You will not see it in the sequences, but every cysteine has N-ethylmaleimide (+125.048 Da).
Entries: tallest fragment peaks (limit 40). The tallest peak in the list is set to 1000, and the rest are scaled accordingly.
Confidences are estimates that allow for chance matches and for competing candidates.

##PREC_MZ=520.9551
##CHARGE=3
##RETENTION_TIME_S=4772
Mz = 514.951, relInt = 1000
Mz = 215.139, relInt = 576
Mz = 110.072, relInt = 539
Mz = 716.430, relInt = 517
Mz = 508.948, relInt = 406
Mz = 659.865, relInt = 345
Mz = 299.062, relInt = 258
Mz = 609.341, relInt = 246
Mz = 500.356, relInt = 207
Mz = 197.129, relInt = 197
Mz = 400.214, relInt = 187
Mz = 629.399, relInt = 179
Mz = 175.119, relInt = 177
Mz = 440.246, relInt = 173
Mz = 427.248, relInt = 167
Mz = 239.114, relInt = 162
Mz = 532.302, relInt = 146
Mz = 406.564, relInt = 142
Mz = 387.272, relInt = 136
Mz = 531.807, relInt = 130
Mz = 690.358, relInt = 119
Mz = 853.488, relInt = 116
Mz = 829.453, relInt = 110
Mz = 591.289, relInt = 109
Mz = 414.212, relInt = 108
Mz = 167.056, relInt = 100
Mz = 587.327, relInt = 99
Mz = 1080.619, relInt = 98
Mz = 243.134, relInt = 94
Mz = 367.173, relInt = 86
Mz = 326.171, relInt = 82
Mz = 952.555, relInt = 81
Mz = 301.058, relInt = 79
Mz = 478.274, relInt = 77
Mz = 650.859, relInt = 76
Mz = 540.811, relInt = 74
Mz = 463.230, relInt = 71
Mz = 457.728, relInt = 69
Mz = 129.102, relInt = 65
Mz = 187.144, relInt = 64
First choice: ELTHQVHSEILVR
Estimated probability: 0.99
Also possible: none
Monoisotopic mass: 1559.8420 Da | Precursor mass error: +0.9 ppm | Explained intensity: 79% | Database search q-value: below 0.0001 | Measured neutral mass: 1559.843 Da | Order not fixed by the main ion series: E1-L2, L11-V12
What each peak is:
175.12 → y1
387.27 → y3
500.36 → y4
629.40 → y5
716.43 → y6
853.49 → y7
427.25 → y7++
952.56 → y8
1080.62 → y9
540.81 → y9++
609.34 → y10++
406.56 → y10+++
659.87 → y11++
440.25 → y11+++
243.13 → b2
531.81 → y9-H2O++
532.30 → y9-NH3++
650.86 → y11-H2O++
326.17 → b3-H2O
463.23 → b4-H2O
591.29 → b5-H2O
690.36 → b6-H2O
414.21 → b7-H2O++
457.73 → b8-H2O++
215.14 → a2
514.95 → prec-H2O+++
239.11 → int(TH)
367.17 → int(THQ)
110.07 → imm. H

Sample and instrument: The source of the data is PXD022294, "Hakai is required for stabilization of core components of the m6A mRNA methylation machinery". The biological source of the sample is Drosophila melanogaster. enzyme=trypsin. The mass spectrometer used was Q Exactive Plus, with HCD as the fragmentation method.